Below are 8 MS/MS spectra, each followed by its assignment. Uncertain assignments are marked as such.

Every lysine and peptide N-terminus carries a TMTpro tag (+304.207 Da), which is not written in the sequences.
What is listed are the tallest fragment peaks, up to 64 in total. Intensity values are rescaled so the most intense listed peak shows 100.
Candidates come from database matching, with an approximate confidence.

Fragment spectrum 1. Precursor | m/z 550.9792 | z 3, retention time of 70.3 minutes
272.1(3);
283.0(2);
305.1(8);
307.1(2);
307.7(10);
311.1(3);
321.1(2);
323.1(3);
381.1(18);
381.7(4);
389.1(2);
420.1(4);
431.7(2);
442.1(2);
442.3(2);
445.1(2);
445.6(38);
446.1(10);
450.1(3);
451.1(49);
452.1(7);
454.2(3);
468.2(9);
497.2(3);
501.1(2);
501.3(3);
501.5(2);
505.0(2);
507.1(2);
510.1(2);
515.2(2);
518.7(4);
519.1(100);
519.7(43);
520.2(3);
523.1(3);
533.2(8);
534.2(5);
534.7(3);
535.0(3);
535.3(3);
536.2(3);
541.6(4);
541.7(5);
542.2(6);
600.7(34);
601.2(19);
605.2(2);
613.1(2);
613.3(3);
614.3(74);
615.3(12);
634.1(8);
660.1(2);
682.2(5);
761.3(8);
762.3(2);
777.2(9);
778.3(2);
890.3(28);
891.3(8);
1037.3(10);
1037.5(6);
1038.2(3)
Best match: DLEDLFYK (confidence 85%)
Peak identities:
  307.7 y2++
  381.1 y3++
  389.1 b4++
  420.1 b1+
  445.6 b5++
  451.1 y1+
  452.1 y1+ isotope
  515.2 b2-H2O+
  519.1 b6++
  533.2 b2+
  600.7 b7++
  614.3 y2+
  615.3 y2+ isotope
  761.3 y3+
  762.3 y3+ isotope
  777.2 b4+
  778.3 b4+ isotope
  890.3 b5+
  891.3 b5+ isotope
  1037.3 b6+

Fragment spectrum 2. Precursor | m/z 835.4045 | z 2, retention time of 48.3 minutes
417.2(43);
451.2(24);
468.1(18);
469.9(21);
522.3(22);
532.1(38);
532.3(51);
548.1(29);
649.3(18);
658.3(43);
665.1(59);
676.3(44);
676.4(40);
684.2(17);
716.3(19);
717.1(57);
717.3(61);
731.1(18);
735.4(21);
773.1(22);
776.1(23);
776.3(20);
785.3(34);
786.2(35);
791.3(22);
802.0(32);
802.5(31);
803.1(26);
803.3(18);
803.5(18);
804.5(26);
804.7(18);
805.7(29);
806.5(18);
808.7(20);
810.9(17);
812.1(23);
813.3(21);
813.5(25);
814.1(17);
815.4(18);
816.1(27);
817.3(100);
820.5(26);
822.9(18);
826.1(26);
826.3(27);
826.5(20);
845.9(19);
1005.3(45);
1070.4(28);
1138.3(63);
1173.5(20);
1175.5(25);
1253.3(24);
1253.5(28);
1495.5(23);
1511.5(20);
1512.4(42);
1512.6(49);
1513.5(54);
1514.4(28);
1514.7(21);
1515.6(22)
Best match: GSTDNLMDDIER (confidence 35%)
Peak identities:
  417.2 y3+
  522.3 a3+
  532.3 y4+
  665.1 b4+
  826.3 precursor-H2O++
  1005.3 y8+
  1138.3 b8+
  1253.5 b9+
  1495.5 b11+

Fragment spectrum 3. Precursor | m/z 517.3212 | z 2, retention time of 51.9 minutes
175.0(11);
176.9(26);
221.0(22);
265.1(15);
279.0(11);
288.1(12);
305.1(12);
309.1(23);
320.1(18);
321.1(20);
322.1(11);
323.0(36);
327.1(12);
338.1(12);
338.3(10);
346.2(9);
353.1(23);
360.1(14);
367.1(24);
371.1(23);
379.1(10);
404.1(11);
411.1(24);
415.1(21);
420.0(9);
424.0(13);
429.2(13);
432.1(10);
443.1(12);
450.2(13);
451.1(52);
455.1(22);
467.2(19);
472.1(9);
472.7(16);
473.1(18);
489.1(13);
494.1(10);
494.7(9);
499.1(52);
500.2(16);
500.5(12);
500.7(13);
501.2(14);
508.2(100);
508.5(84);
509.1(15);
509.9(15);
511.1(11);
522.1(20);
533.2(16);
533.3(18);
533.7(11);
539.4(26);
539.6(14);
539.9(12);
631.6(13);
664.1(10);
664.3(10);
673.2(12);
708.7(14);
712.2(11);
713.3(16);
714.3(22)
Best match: no reliable match

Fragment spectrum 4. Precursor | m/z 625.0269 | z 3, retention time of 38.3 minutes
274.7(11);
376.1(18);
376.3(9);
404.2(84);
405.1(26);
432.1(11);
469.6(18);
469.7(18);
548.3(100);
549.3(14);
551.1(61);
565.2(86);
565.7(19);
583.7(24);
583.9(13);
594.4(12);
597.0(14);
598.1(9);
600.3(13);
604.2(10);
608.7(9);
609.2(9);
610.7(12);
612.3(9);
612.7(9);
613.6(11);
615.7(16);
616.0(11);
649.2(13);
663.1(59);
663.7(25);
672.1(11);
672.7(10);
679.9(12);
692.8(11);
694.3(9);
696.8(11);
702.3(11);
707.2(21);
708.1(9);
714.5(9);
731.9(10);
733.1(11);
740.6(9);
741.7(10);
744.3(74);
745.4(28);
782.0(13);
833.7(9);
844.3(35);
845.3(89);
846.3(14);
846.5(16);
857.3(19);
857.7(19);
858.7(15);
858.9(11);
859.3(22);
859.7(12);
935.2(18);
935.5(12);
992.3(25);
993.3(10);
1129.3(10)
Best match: ISSDLDGHPVPK (confidence 50%)
Peak identities:
  274.7 y2++
  469.6 y6++
  548.3 y2+
  549.3 y2+ isotope
  565.2 b8++
  583.7 y8++
  613.6 b9++
  663.1 b10++
  707.2 b4+
  708.1 b4+ isotope
  744.3 y4+
  745.4 y4+ isotope
  992.3 b7+
  993.3 b7+ isotope

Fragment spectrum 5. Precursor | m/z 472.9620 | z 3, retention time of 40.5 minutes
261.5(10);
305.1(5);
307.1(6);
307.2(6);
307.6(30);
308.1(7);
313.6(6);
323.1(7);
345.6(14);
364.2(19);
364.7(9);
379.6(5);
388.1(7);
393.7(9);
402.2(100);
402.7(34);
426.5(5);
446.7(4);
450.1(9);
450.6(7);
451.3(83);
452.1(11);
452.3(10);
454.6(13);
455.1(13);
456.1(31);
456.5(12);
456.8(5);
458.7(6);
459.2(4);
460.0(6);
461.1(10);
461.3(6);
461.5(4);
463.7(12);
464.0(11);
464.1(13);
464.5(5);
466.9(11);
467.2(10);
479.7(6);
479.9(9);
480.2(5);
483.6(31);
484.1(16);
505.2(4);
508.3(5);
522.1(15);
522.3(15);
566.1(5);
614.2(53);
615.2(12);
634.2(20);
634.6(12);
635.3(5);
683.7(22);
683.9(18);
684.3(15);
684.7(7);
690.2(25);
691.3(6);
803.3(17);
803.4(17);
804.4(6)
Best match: TVGQLYK (confidence 50%)
Peak identities:
  307.6 y2++
  345.6 b4++
  364.2 y3++
  402.2 b5++
  451.3 y1+
  452.1 y1+ isotope
  456.8 y5++
  466.9 precursor-H2O+++
  483.6 b6++
  505.2 b2+
  614.2 y2+
  615.2 y2+ isotope
  690.2 b4+
  691.3 b4+ isotope
  803.4 b5+
  804.4 b5+ isotope

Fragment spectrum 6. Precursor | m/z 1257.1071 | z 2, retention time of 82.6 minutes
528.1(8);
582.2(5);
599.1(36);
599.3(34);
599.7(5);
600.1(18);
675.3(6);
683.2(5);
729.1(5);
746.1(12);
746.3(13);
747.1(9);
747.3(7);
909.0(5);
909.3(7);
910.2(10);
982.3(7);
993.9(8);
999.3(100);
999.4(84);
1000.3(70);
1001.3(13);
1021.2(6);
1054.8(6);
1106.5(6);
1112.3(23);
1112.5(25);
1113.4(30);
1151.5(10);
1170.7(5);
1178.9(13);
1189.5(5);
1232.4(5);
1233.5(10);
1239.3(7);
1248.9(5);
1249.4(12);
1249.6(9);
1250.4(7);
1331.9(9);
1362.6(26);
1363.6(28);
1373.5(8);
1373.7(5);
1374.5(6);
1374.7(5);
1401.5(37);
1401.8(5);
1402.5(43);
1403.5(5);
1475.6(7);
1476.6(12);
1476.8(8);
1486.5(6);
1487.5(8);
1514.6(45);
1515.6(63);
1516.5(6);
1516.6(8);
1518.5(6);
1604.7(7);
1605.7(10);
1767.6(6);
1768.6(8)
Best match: none found

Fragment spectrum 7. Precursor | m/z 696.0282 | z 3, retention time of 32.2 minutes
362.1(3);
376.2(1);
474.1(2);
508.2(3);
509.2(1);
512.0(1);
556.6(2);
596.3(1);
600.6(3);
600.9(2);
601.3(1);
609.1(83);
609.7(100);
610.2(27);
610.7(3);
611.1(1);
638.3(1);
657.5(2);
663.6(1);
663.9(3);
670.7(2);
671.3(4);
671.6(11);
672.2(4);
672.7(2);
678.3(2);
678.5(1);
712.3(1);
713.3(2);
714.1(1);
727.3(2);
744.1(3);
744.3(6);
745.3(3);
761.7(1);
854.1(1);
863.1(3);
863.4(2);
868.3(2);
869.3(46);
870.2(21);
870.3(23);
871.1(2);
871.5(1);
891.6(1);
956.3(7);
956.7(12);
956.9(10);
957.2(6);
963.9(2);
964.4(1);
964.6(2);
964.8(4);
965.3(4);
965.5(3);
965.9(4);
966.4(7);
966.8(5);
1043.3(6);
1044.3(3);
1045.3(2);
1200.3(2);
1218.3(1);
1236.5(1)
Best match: no reliable match

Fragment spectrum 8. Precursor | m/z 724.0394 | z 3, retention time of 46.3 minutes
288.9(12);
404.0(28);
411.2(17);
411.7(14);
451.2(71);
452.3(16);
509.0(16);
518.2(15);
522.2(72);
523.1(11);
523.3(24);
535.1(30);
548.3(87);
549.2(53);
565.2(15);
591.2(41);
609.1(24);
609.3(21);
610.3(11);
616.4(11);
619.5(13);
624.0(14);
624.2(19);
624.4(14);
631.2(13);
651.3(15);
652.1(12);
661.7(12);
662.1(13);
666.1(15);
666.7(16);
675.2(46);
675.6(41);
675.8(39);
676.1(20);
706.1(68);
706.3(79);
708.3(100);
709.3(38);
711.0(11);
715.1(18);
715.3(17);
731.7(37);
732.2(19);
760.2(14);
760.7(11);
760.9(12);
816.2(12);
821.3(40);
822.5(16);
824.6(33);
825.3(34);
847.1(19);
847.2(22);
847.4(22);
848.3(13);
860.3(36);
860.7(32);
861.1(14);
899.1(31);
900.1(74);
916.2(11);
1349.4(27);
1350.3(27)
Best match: none found

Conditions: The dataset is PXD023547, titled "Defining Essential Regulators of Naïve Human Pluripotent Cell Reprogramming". Source organism: Homo sapiens. Experimental condition: material: pluripotent stem cell chromatin; extract: anti-PCGF3+5 chromatin immunoprecipitation (RIME). Proteins were cut into peptides with trypsin. MS/MS on Orbitrap Fusion Lumos, fragmentation by CID. Fragment masses are of low resolution, good to about 0.5 m/z.